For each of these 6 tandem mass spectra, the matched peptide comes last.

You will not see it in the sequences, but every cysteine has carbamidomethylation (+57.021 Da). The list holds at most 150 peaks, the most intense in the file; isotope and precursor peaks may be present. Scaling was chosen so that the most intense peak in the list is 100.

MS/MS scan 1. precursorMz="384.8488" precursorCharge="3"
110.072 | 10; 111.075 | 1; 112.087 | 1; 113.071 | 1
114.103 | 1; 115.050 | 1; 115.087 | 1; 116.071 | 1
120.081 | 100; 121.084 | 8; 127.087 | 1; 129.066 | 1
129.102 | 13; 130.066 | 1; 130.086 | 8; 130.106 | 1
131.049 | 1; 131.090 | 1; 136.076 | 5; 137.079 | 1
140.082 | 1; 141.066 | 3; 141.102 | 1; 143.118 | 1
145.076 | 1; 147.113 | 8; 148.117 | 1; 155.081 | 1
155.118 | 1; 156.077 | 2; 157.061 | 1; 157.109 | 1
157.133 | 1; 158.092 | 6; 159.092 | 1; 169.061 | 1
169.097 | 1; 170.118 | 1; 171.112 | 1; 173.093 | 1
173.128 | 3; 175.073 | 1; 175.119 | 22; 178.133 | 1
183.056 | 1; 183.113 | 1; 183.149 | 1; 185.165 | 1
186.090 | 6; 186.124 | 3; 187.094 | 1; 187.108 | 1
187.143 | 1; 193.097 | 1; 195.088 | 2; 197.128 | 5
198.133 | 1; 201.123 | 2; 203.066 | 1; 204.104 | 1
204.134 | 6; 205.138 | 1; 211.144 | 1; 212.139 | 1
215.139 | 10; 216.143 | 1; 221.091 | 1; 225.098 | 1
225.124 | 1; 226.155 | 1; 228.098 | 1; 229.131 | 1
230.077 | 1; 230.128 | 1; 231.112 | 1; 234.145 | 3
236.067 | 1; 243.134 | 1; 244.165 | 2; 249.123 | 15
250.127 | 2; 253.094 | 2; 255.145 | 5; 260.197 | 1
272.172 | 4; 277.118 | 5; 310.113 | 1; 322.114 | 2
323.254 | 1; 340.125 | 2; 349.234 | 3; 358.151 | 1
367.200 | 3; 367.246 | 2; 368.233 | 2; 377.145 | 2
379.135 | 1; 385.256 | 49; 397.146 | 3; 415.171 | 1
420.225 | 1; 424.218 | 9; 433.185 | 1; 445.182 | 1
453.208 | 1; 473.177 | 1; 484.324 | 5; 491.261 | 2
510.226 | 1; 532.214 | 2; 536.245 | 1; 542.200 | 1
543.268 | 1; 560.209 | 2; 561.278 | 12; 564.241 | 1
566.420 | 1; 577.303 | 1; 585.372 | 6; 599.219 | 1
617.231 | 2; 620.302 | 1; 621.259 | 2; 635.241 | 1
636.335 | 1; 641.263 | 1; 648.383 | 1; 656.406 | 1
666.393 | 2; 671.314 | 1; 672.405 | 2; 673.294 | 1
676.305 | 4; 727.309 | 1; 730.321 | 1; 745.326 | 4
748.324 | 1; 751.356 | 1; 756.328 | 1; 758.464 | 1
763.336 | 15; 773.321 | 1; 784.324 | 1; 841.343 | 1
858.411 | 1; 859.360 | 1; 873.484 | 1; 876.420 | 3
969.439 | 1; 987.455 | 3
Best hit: FELSDHGYGK 99%
Calculated monoisotopic mass: 1151.5247 Da; Mass error: -0.1 ppm; Measured neutral mass: 1151.525 Da; Order not fixed by the main ion series: F1-E2
Explained peaks:
110.07	H immonium
111.08	H immonium isotope
120.08	F immonium
121.08	F immonium isotope
129.10	y1-H2O
130.09	y1-NH3
130.11	y1-H2O isotope
131.09	y1-NH3 isotope
136.08	Y immonium
137.08	Y immonium isotope
147.11	y1
148.12	y1 isotope
173.13	int LS-CO
175.07	int SD-CO
183.11	int LS-H2O
186.12	y2-H2O
187.11	y2-NH3
193.10	int GY-CO
195.09	int HG
201.12	int LS
203.07	int SD
204.13	y2
205.14	y2 isotope
215.14	int EL-CO
216.14	int EL-CO isotope
221.09	int GY
225.10	int DH-CO
225.12	int EL-H2O
243.13	int EL
249.12	a2
250.13	a2 isotope
253.09	int DH
277.12	b2
310.11	int DHG
322.11	int SDH-H2O
340.13	int SDH
358.15	int HGY
367.20	y3
397.15	int SDHG
415.17	int HGYG
424.22	y4
453.21	int LSDH
473.18	int DHGY
561.28	y5
676.31	y6
745.33	y7-H2O
763.34	y7
858.41	y8-H2O
876.42	y8
987.46	y9-H2O

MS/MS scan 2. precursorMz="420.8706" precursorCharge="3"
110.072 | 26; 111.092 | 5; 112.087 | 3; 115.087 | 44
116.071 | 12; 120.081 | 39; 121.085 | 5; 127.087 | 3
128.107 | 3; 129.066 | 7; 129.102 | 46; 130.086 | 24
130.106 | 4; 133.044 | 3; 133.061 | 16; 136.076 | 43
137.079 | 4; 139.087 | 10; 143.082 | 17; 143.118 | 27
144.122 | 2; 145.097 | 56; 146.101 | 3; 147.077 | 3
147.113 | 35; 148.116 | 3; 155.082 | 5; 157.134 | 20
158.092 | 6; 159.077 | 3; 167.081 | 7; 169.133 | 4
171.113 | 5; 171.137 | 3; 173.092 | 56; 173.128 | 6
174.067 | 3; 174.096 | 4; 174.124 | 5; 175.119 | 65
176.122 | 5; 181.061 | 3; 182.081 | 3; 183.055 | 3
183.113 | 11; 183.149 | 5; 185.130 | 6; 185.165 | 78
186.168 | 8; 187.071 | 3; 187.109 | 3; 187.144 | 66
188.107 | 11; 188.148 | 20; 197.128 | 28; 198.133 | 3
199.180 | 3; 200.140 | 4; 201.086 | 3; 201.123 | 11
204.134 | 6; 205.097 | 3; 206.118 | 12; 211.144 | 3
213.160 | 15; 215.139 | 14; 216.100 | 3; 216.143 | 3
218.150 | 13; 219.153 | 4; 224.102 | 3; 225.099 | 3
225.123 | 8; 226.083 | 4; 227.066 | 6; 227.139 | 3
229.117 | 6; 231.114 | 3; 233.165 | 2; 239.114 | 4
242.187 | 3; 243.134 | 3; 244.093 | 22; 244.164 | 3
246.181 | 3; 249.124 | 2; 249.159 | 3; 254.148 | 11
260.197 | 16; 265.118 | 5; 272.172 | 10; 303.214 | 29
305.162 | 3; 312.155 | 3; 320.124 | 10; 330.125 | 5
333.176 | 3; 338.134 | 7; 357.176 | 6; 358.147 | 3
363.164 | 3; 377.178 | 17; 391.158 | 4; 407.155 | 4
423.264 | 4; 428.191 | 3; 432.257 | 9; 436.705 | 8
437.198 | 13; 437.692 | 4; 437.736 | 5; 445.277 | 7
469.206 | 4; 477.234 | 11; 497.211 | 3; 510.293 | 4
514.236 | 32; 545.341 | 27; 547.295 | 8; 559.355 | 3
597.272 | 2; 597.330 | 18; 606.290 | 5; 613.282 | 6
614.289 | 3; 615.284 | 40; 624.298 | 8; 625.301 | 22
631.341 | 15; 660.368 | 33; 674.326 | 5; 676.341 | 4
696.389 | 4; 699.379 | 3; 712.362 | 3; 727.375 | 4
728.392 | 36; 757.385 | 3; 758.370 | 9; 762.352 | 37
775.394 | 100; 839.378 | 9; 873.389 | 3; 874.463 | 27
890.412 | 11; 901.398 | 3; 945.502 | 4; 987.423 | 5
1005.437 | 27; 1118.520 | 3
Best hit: AAIDQFTHSDR 99%
Calculated monoisotopic mass: 1259.5895 Da; Mass error: +0.4 ppm; Measured neutral mass: 1259.590 Da; Order not fixed by the main ion series: S9-D10
Explained peaks:
110.07	H immonium
112.09	R-NH3 immonium
115.09	a2
120.08	F immonium
121.09	F immonium isotope
143.08	b2
158.09	y1-NH3
175.12	y1
176.12	y1 isotope
357.18	int IDQ
377.18	y3
391.16	int DQF
436.71	y7-H2O++
437.20	y7-NH3++
497.21	y4-NH3
514.24	y4
597.27	y5-H2O
615.28	y5
762.35	y6
873.39	y7-NH3
890.41	y7
987.42	y8-H2O
1005.44	y8
1118.52	y9

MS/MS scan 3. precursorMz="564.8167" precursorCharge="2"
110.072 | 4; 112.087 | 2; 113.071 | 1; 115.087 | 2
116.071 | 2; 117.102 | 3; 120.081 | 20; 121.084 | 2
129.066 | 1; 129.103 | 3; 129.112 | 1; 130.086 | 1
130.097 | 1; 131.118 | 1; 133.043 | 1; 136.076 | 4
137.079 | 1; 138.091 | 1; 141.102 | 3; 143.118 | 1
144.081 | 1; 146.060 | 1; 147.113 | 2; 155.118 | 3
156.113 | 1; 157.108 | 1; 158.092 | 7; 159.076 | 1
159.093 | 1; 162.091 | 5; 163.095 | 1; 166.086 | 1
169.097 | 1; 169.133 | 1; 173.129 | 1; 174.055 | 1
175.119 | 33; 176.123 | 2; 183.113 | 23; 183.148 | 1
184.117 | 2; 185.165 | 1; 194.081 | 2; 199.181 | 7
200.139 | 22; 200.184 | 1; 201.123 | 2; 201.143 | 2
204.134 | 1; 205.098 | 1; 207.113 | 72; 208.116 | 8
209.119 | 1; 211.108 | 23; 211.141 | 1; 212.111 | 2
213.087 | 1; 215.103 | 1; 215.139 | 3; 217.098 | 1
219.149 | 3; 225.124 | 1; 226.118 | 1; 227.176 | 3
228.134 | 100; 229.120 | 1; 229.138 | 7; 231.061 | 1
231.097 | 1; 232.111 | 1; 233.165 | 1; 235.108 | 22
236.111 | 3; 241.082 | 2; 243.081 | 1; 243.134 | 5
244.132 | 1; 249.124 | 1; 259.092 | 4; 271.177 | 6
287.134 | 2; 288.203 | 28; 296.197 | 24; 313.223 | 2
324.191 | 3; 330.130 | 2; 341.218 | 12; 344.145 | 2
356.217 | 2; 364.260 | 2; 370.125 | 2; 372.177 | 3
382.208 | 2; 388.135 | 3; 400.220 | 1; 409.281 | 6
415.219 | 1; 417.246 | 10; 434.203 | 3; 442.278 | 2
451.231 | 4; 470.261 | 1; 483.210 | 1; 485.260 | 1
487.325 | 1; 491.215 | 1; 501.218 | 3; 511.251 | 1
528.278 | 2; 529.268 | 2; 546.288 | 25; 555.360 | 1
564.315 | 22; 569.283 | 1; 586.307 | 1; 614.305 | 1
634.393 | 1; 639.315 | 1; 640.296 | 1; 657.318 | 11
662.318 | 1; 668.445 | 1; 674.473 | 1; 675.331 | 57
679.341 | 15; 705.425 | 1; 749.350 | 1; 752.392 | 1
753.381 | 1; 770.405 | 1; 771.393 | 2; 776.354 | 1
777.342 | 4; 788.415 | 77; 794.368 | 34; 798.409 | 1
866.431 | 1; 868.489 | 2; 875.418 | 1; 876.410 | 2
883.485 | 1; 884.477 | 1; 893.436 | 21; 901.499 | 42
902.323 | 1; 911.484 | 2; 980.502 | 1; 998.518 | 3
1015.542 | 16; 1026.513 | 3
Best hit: LNILEEELR 99%
Calculated monoisotopic mass: 1127.6186 Da; Mass error: +0.2 ppm; Measured neutral mass: 1127.619 Da; Order not fixed by the main ion series: none
Explained peaks:
112.09	R-NH3 immonium
129.11	R immonium
157.11	y1-H2O
158.09	y1-NH3
175.12	y1
176.12	y1 isotope
199.18	int IL-CO
200.14	a2
200.18	int IL-CO isotope
201.14	a2 isotope
211.11	b2-NH3
212.11	b2-NH3 isotope
215.14	int LE-CO
225.12	int LE-H2O
227.18	int IL
228.13	b2
229.14	b2 isotope
231.10	int EE-CO
241.08	int EE-H2O
243.13	int LE
259.09	int EE
271.18	y2-NH3
288.20	y2
313.22	a3
324.19	b3-NH3
341.22	b3
356.22	int ILE
370.13	int EEE-H2O
372.18	int LEE
388.14	int EEE
400.22	y3-NH3
417.25	y3
470.26	int NILE
485.26	int ILEE
501.22	int LEEE
528.28	y4-H2O
546.29	y4
657.32	y5-H2O
675.33	y5
770.41	y6-H2O
771.39	y6-NH3
788.42	y6
883.49	y7-H2O
884.48	y7-NH3
901.50	y7
998.52	y8-NH3
1015.54	y8

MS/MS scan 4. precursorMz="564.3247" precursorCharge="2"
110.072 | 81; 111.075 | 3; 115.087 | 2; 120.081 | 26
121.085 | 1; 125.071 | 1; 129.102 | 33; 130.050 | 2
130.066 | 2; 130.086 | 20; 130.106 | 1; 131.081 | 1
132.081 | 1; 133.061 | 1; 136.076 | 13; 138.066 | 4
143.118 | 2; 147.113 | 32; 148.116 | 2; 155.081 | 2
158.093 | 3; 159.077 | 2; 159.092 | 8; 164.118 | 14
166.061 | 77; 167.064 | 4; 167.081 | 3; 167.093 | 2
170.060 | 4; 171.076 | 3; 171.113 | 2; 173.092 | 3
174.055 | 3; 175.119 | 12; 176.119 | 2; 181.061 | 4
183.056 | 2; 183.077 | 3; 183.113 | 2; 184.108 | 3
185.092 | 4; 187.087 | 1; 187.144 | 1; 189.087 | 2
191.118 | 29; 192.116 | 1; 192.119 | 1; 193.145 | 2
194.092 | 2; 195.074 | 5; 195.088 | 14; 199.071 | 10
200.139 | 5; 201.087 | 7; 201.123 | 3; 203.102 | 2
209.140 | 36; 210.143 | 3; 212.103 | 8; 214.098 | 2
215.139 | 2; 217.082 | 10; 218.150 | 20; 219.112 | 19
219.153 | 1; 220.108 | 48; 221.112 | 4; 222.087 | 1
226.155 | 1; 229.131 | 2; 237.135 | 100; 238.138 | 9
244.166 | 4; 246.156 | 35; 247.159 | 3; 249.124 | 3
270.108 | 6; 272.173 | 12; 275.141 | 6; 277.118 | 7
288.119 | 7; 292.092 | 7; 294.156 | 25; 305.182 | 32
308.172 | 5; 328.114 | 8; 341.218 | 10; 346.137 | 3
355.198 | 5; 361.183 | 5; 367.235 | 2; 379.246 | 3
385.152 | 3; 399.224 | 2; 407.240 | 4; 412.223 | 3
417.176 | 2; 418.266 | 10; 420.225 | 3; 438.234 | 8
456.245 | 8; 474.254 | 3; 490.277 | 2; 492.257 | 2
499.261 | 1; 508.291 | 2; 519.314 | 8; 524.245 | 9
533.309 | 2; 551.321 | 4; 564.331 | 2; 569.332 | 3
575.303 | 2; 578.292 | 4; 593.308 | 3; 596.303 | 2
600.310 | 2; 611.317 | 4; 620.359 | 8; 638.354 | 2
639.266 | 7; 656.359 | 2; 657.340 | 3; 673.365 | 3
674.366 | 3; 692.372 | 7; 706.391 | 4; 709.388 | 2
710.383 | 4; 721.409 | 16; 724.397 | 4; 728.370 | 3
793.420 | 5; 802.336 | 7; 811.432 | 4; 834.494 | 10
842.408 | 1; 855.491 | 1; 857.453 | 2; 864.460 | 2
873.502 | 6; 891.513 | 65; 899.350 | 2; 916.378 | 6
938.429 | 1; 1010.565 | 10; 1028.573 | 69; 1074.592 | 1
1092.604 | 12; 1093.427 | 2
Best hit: VHGLTTTLSAK 99%
Calculated monoisotopic mass: 1126.6346 Da; Mass error: +0.2 ppm; Measured neutral mass: 1126.635 Da; Order not fixed by the main ion series: none
Explained peaks:
110.07	H immonium
111.08	H immonium isotope
129.10	y1-H2O
130.09	y1-NH3
131.08	int SA-CO
143.12	int GL-CO
147.11	y1
148.12	y1 isotope
159.08	int SA
167.09	int HG-CO
171.11	int GL
185.09	int TT-H2O
187.14	int LT-CO
195.09	int HG
200.14	y2-H2O
201.12	y2-NH3
203.10	int TT
209.14	a2
210.14	a2 isotope
215.14	int LT
218.15	y2
219.15	y2 isotope
237.14	b2
238.14	b2 isotope
294.16	b3
305.18	y3
308.17	int HGL
379.25	a4
407.24	b4
418.27	y4
490.28	b5-H2O
508.29	b5
519.31	y5
620.36	y6
692.37	b7-H2O
710.38	b7
721.41	y7
834.49	y8
873.50	y9-H2O
891.51	y9
1010.57	y10-H2O
1028.57	y10

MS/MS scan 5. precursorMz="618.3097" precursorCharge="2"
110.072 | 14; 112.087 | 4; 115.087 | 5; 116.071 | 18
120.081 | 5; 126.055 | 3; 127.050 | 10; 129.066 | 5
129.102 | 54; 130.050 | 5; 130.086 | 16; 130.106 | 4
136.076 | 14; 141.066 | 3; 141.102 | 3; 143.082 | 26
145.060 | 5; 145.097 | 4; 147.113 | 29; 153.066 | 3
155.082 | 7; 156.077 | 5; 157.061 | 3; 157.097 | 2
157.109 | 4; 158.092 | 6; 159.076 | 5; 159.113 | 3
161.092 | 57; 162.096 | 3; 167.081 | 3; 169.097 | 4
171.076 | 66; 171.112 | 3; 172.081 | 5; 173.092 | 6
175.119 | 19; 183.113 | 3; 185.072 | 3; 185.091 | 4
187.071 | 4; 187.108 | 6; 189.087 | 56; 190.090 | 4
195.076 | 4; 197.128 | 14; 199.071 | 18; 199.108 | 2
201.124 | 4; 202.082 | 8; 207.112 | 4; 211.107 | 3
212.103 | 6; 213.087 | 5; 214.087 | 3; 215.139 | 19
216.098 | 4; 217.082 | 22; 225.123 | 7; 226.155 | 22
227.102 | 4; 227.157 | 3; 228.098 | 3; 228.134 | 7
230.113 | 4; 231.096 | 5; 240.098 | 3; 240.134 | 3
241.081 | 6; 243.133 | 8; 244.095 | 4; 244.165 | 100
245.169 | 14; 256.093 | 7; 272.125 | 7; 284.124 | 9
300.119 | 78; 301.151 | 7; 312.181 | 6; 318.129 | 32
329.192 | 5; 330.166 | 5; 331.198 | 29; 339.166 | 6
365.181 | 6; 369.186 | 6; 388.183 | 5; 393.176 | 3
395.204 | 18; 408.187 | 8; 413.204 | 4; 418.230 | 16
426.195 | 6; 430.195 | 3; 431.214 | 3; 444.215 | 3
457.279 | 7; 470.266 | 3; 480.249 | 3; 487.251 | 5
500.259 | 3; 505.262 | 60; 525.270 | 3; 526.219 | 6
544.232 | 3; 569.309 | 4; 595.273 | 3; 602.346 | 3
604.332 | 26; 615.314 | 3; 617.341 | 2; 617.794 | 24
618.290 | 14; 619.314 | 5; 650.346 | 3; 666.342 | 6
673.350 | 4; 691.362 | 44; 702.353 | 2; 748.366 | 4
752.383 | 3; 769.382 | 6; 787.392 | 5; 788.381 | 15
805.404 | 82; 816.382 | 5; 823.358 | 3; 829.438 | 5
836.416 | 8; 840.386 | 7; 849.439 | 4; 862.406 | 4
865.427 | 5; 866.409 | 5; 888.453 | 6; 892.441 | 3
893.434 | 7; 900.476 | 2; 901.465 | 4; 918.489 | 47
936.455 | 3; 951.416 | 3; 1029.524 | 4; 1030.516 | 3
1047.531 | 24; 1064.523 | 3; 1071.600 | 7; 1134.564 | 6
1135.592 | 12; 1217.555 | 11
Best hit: TSELNSVSSSPK 99%
Calculated monoisotopic mass: 1234.6041 Da; Mass error: +0.6 ppm; Measured neutral mass: 1234.605 Da; Order not fixed by the main ion series: none
Explained peaks:
129.10	y1-H2O
130.09	y1-NH3
130.11	y1-H2O isotope
147.11	y1
157.10	int SP-CO
159.11	int SV-CO
161.09	a2
162.10	a2 isotope
167.08	int SP-H2O
169.10	int SV-H2O
171.08	b2-H2O
172.08	b2-H2O isotope
185.09	int SP
187.11	int SV
189.09	b2
190.09	b2 isotope
199.07	int SE-H2O
202.08	int NS
215.14	int EL-CO
217.08	int SE
225.12	int EL-H2O
226.16	y2-H2O
227.16	y2-H2O isotope
228.13	int LN
243.13	int EL
244.17	y2
245.17	y2 isotope
272.13	int SSP
300.12	b3-H2O
301.15	int NSV
318.13	b3
330.17	int SEL
331.20	y3
388.18	int NSVS
413.20	b4-H2O
418.23	y4
431.21	b4
487.25	y5-H2O
505.26	y5
604.33	y6
673.35	y7-H2O
691.36	y7
787.39	y8-H2O
788.38	y8-NH3
805.40	y8
900.48	y9-H2O
901.47	y9-NH3
918.49	y9
1029.52	y10-H2O
1047.53	y10
1134.56	y11

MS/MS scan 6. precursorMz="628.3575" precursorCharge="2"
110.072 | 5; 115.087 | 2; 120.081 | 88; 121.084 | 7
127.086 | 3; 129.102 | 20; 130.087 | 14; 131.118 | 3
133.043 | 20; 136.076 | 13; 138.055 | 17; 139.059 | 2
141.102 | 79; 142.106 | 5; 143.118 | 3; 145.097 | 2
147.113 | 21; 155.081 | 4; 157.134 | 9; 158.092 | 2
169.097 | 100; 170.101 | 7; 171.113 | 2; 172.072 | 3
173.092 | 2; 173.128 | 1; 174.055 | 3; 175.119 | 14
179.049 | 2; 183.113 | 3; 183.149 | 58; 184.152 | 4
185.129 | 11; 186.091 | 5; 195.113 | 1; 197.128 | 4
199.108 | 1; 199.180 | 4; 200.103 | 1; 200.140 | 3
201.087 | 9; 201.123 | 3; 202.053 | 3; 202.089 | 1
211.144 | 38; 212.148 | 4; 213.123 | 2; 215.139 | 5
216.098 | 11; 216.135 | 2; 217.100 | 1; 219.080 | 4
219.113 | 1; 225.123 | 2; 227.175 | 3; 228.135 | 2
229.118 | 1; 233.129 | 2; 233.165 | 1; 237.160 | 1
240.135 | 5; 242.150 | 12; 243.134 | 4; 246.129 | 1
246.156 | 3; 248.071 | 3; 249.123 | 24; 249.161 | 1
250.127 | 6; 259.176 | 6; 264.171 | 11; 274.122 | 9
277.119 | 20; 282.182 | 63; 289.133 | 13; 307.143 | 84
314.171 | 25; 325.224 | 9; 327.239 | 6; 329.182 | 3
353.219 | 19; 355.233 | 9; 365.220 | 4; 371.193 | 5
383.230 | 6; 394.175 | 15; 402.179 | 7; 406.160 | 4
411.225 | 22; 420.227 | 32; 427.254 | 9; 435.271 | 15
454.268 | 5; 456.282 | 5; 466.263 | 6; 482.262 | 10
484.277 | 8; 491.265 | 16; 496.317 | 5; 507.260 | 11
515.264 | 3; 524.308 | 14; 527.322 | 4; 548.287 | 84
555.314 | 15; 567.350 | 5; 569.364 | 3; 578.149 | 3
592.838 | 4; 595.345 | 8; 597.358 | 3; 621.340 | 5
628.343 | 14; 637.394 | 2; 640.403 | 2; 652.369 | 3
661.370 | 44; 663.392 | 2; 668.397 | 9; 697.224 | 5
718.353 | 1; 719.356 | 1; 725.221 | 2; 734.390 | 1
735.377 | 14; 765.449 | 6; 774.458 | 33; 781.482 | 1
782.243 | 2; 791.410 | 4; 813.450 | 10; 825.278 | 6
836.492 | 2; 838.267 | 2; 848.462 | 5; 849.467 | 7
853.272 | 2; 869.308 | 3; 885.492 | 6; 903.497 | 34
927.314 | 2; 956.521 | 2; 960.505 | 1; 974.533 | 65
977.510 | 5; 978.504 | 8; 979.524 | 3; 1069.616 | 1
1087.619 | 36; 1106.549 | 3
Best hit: APLAELIGALCK 99%
Calculated monoisotopic mass: 1254.7006 Da; Mass error: -0.1 ppm; Measured neutral mass: 1254.700 Da; Order not fixed by the main ion series: none
Explained peaks:
129.10	y1-H2O
130.09	y1-NH3
133.04	C(cam) immonium
141.10	a2
142.11	a2 isotope
143.12	int IG-CO
147.11	y1
157.13	int LA-CO
169.10	b2
170.10	b2 isotope
171.11	int IG
173.09	int AE-CO
183.15	int PL-CO
184.15	int PL-CO isotope
185.13	int LA
199.18	int LI-CO
201.09	int AE
202.09	int AE isotope
211.14	int PL
212.15	int PL isotope
215.14	int EL-CO
225.12	int EL-H2O
227.18	int LI
242.15	int IGA
243.13	int EL
246.13	int LC-CO
264.17	b3-H2O
274.12	int LC
282.18	b3
289.13	y2-H2O
307.14	y2
314.17	int LAE
325.22	a4
353.22	b4
355.23	int LIGA
402.18	int GALC
411.23	int PLAE
420.23	y3
427.25	int LAEL
454.27	a5
482.26	b5
491.27	y4
524.31	int PLAEL
548.29	y5
567.35	a6
592.84	y11++
595.35	b6
637.39	int PLAELI
661.37	y6
765.45	b8
774.46	y7
836.49	b9
885.49	y8-H2O
903.50	y8
956.52	y9-H2O
974.53	y9
1069.62	y10-H2O
1087.62	y10

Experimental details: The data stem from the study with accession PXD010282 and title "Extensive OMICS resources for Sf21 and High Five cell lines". The study covers Spodoptera frugiperda and Trichoplusia ni. The digest was prepared with trypsin. Charge deconvolution was applied to those fragments whose charge was readable.